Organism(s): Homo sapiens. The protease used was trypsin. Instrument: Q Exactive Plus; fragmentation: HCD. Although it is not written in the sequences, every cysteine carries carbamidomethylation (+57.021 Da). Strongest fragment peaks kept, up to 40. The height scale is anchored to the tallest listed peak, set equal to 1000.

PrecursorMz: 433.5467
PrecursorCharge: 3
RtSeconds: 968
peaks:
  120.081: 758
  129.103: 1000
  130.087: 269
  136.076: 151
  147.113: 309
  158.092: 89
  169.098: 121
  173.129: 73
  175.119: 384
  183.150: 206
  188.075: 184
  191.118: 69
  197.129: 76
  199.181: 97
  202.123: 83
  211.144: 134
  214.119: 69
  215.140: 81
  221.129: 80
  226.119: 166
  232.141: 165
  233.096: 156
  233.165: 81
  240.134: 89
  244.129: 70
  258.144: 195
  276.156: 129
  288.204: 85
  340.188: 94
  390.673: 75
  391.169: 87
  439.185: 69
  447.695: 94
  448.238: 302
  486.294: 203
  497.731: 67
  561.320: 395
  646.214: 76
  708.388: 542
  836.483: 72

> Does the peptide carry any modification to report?
No, none.

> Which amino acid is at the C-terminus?
R (arginine).

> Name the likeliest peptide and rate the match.
1. MESDKFICIR - 0.99

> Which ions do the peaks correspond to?
120.081 Imm-F, 708.388 y5, 561.320 y4, 175.119 y1, 448.238 y3, 233.096 a2, 158.092 y1-NH3, 288.204 y2, 836.483 y6

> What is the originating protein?
Clathrin heavy chain 2 (CLTCL1, P53675), residues 32 to 41 (shared; other genes: 1).

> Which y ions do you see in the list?
y1, y2, y3, y4, y5 and y6.